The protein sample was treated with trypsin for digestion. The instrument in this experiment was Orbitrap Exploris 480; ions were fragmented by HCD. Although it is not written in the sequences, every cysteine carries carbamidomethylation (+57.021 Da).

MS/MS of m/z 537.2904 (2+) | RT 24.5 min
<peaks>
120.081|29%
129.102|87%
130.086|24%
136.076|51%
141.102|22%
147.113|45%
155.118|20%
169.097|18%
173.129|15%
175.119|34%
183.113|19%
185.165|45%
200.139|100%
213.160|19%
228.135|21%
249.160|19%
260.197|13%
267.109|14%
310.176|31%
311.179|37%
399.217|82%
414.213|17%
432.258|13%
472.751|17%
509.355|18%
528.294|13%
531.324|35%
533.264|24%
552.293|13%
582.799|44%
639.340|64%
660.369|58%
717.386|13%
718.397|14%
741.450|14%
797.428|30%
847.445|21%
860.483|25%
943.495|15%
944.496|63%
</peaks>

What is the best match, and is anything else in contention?
1. YLHEVISGR	99%

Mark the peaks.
{"175.12": "y1 +R", "432.26": "y4 +ISG", "531.32": "y5 +V", "660.37": "y6 +E", "797.43": "y7 +H", "399.22": "y7^2", "414.21": "b3 +YLH", "249.16": "a2", "136.08": "Y immonium"}

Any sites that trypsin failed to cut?
No.